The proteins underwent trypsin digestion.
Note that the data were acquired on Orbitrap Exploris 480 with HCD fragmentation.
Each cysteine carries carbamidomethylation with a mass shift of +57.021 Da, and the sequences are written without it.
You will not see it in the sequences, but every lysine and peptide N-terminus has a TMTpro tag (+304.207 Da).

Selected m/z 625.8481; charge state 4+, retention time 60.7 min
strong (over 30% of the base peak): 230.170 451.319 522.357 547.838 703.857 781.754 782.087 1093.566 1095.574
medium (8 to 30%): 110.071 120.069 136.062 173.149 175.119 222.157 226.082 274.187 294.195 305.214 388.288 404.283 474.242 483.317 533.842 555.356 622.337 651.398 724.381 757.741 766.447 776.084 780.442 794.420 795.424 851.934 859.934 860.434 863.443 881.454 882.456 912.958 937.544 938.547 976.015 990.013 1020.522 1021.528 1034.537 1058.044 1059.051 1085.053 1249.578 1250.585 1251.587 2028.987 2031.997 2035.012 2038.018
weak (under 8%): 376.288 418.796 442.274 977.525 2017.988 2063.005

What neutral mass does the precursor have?
Using (m/z − 1.00728) × 4, the mass is 2499.363 Da.

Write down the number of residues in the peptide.
A total of 13 residues.

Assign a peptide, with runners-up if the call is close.
  VKEEPRDEEEEAK (prob. 99%)

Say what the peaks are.
y1 = 451.319; y2 = 522.357; y3 = 651.398; y4 = 780.442; y9^2 = 703.857; b1 = 404.283; b2^2 = 418.796; b3^2 = 483.317; b4^2 = 547.838; b11^2 = 990.013; y6-H2O = 1020.522; a1 = 376.288; cleaved tag = 305.214

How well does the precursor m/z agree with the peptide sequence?
Calculation gives m/z 625.8482, hence an error of -0.2 ppm.